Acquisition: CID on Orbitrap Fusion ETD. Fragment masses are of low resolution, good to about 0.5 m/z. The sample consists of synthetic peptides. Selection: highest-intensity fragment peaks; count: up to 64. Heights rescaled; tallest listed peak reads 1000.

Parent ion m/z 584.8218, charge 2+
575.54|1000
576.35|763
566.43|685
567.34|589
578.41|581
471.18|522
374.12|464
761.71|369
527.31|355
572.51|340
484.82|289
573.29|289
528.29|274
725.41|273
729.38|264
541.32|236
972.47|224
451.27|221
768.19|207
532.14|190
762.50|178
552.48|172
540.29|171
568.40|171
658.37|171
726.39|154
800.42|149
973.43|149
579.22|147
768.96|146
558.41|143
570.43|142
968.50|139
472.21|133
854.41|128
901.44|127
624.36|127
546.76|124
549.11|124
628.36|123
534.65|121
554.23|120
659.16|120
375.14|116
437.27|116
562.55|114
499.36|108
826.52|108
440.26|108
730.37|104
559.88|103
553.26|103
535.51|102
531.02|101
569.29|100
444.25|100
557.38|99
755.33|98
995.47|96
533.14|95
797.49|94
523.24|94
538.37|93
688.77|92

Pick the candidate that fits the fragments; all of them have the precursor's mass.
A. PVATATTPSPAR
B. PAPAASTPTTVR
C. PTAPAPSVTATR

Answer A: PVATATTPSPAR. Counting the matched b and y ions gives 10 for A, 3 for B and 1 for C.

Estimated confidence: 99%
Interpreted peaks:
b5 440.26
b6-18 523.24
y5 527.31
b6 541.32
prec-18^2 575.54
b7-18 624.36
y6 628.36
y7 729.38
y7 iso1 730.37
y8 800.42
b9 826.52
y9 901.44
y10 972.47
y10 iso1 973.43